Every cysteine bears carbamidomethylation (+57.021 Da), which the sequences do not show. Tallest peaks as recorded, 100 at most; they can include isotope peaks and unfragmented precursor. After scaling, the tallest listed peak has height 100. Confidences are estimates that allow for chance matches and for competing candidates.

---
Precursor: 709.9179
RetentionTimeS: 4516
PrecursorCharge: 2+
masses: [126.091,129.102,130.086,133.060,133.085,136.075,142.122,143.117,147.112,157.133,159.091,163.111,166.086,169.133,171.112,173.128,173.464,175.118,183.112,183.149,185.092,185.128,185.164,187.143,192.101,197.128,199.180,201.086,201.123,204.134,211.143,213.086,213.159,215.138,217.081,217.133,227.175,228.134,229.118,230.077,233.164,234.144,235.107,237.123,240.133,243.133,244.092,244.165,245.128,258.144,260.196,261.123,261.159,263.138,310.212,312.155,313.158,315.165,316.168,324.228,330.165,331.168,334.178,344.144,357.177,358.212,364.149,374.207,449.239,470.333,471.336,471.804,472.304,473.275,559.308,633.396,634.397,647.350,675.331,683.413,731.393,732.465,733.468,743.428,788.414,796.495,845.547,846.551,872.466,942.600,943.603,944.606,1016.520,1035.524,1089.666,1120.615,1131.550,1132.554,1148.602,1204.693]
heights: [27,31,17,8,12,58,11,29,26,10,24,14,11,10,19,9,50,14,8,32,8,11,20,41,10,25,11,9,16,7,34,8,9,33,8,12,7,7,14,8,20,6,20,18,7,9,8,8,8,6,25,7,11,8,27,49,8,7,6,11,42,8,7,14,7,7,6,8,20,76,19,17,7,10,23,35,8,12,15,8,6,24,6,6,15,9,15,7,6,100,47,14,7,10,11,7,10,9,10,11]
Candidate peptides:
#1 LTDFPLVYPILK (confidence 0.99)
Molecular formula: C71H111N13O17 | Intensity explained: 50% | Bonds covered: 9 of 11 | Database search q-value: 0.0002 | Observed mass: 1417.821 Da | Residues the ladder does not order: L1-T2, P9-I10
Assignments: 147.112 is y1+; 260.196 is y2+; 470.333 is y4+; 633.396 is y5+; 732.465 is y6+; 845.547 is y7+; 942.600 is y8+; 471.804 is y8++; 1089.666 is y9+; 1204.693 is y10+; 215.138 is b2+; 330.165 is b3+; 129.102 is y1-H2O+; 130.086 is y1-NH3+; 197.128 is b2-H2O+; 312.155 is b3-H2O+; 187.143 is a2+; 310.212 is internal PLV; 324.228 is internal PIL; 358.212 is internal FPL; 364.149 is internal TDF; 374.207 is internal YPI; 473.275 is internal PLVY; 683.413 is internal PLVYPI; 136.075 is imm. Y; 313.158 is b3-H2O+ isotope; 331.168 is b3+ isotope; 471.336 is y4+ isotope; 472.304 is y8++ isotope; 634.397 is y5+ isotope; 733.468 is y6+ isotope; 846.551 is y7+ isotope; 943.603 is y8+ isotope; 944.606 is y8+ 2nd isotope

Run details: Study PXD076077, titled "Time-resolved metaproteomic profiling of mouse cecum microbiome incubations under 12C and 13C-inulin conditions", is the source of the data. Proteins were proteolysed with trypsin. Fragmentation was carried out by HCD, with Orbitrap Fusion as the instrument.